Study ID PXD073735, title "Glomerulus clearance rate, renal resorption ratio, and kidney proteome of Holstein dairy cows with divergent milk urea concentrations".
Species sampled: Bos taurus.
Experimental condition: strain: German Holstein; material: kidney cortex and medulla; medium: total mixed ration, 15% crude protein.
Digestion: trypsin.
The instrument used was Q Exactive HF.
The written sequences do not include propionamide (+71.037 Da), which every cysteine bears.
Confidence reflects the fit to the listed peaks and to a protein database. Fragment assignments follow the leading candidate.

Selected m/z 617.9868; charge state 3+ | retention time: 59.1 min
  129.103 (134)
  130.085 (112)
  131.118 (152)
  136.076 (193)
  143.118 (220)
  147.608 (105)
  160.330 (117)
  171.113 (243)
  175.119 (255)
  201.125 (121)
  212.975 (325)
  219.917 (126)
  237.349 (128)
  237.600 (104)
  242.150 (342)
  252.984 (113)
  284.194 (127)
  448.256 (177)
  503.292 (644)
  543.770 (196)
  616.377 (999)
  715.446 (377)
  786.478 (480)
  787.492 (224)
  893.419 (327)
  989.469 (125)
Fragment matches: 175.119 is y1 +R, 503.292 is y4 +SQL, 616.377 is y5 +I, 715.446 is y6 +V, 786.478 is y7 +A, 242.150 is b2 +LQ, 143.118 is internal-AV-CO, 171.113 is internal-AV, 201.125 is internal-IS, 284.194 is internal-AVI, 136.076 is Imm-Y
Putative peptide: LQTEYTNSEAVISQLR
Confidence: fairly high
Also possible: n/a
Molecular formula: C79H130N22O29
Calculated mass: 1850.9374 Da
Error: +0.6 ppm
Share of listed intensity explained: 62%
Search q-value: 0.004
Observed mass: 1850.939 Da